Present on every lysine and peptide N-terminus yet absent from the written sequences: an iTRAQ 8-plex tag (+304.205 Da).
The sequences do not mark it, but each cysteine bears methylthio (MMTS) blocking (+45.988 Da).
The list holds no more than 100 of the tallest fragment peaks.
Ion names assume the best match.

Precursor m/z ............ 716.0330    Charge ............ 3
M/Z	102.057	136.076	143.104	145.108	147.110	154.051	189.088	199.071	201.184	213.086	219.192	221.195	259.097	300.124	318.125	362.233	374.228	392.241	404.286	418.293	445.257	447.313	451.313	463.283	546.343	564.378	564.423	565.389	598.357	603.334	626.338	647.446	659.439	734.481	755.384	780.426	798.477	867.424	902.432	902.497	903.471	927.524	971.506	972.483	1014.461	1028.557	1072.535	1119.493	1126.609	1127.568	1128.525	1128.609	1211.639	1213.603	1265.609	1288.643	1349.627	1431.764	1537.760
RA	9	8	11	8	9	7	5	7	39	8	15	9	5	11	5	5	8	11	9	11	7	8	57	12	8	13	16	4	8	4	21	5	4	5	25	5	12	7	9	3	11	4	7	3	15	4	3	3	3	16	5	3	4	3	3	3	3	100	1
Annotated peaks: 136.08: imm Y | 392.24: b1 | 451.31: y1 | 463.28: b2 | 598.36: a3 | 626.34: b3 | 755.38: b4 | 798.48: y4 | 927.52: y5 | 1028.56: y6
Proposed sequence: SAYEFSETESM(ox)LK, almost certain, 99%
PTMs: oxidation on M11 | Elemental formula: C80[13C]14H148N20[15N]2O32S | Theoretical neutral mass: 2145.0761 Da | Cleavages seen: 8 of 12 | Protein match: Leukotriene A-4 hydrolase (LTA4H, P09960) | Organism: Homo sapiens | Residues whose order the peaks leave open: F5-E7, S10-L12

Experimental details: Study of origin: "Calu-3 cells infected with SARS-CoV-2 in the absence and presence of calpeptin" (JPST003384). Sample source (organism): Homo sapiens. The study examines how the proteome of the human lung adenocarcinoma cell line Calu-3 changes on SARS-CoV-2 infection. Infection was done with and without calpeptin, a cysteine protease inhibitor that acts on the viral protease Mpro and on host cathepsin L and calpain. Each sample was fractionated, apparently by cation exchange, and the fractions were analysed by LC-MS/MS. Recorded for this sample: strain: Calu-3; material: cells. Protein cleavage by trypsin. Measurements were performed with TripleTOF 5600 as the instrument.